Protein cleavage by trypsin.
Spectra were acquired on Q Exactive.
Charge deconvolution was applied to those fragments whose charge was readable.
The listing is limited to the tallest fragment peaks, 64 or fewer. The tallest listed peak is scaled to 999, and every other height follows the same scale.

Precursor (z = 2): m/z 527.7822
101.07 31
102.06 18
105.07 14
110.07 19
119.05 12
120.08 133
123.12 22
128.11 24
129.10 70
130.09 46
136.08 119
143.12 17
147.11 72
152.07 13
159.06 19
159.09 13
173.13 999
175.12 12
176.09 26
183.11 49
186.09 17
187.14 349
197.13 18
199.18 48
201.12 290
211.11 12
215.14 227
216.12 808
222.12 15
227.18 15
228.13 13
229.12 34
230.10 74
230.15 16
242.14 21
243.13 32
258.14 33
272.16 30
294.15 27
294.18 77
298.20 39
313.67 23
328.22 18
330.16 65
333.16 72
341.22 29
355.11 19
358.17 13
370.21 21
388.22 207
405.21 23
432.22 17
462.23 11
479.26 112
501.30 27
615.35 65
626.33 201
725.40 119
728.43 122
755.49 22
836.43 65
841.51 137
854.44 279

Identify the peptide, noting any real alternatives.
{"SIEVFGQFK": "high, 99%"}

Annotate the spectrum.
{"147.11": "y1+", "294.18": "y2+", "479.26": "y4+", "626.33": "y5+", "313.67": "y5++", "725.40": "y6+", "854.44": "y7+", "201.12": "b2+", "330.16": "b3+", "129.10": "y1-H2O+", "130.09": "y1-NH3+", "405.21": "y3-NH3+", "462.23": "y4-NH3+", "836.43": "y7-H2O+", "183.11": "b2-H2O+", "173.13": "a2+", "186.09": "internal GQ", "211.11": "internal EV-H2O", "215.14": "internal IE-CO", "229.12": "internal EV", "243.13": "internal IE", "333.16": "internal FGQ", "432.22": "internal VFGQ", "101.07": "immonium Q", "102.06": "immonium E", "120.08": "immonium F"}